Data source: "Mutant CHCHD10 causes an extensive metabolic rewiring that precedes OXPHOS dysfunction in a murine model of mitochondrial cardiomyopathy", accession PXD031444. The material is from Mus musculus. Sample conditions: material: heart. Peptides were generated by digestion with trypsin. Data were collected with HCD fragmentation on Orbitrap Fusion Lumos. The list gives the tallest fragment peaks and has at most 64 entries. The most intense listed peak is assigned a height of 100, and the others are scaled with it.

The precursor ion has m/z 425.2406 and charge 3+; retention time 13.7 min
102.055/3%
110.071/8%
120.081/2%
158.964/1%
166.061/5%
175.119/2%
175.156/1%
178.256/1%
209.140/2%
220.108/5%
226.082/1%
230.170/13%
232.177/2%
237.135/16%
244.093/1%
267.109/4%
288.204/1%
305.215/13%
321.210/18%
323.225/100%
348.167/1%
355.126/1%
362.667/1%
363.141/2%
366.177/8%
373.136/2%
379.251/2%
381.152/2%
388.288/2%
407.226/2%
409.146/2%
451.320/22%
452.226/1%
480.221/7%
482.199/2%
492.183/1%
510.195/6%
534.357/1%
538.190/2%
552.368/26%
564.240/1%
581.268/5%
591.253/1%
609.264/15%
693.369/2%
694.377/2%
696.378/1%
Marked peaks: 451.320 y1, 552.368 y2, 237.135 b2, 366.177 b3, 480.221 b4, 609.264 b5, 534.357 y2-H2O, 348.167 b3-H2O, 591.253 b5-H2O, 209.140 a2, 452.226 a4, 581.268 a5, 355.126 internal-ENE-H2O, 363.141 internal-HEN-H2O, 373.136 internal-ENE, 381.152 internal-HEN, 510.195 internal-HENE, 102.055 immonium E, 110.071 immonium H, 305.215 cleaved tag
Putative peptide: VHENEITK[TMTpro], probability 0.99
Mods: a TMTpro tag on K8
Chemical formula: C49[13C]7H93N13[15N]2O18
Precursor mass error: +0.1 ppm
Intensity explained: 44%
Bonds covered: 6 of 7
Protein match: Decorin (Dcn, P28654)
Protein positions: 152-159
Protein's organism: Mus musculus
Measured neutral mass: 1272.700 Da
Order not shown by the fragments: V1-H2